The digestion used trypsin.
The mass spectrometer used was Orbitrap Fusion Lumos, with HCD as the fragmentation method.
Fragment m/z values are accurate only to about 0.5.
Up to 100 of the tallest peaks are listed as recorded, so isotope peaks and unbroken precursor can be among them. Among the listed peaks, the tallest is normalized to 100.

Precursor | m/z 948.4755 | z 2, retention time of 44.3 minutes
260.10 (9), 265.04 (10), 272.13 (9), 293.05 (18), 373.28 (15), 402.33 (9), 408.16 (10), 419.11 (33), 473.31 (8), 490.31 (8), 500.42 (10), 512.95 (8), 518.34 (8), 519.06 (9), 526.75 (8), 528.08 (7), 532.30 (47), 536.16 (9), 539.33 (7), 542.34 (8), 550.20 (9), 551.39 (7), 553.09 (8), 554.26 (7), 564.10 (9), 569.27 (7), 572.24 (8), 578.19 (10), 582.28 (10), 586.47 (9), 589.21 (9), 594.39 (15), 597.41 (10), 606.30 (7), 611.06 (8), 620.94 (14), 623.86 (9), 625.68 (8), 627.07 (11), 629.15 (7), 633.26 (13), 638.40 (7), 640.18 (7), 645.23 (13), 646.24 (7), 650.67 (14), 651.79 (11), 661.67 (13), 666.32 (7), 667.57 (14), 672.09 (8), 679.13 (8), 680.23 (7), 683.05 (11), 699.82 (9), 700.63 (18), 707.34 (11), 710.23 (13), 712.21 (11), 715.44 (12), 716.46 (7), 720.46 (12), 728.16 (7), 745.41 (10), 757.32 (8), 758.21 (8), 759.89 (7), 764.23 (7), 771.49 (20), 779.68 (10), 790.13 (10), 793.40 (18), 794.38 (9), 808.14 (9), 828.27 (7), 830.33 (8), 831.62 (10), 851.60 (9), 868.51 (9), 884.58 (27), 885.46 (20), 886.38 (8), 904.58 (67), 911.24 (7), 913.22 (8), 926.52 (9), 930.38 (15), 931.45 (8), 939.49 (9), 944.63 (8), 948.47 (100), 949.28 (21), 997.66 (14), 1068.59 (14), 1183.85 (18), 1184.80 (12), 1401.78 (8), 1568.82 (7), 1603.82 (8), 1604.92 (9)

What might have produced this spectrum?
YEDSSMDALLANLALAAK, probability 99%

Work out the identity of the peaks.
884.58 y_9; 771.49 y_8; 700.63 y_7; 1183.85 y_12; 293.05 b_2; 997.66 y_10; 1068.59 y_11; 1184.80 y_12 isotope; 408.16 b_3; 582.28 b_5; 265.04 a_2; 402.33 y_4; 586.47 y_6; 1604.92 y_16 isotope; 939.49 p-H2O²⁺; 272.13 y_3-NH3; 564.10 b_5-H2O; 473.31 y_5; 1401.78 y_14; 1603.82 y_16; 828.27 b_7

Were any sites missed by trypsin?
There are none.

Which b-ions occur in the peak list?
b2, b3, b5 and b7.

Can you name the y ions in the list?
y4, y5, y6, y7, y8, y9, y10, y11, y12, y14 and y16.

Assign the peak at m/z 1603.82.
m/z 1603.82 is labelled y_16, which refers to the last 16 residues (DSSMDALLANLALAAK), charge 1+.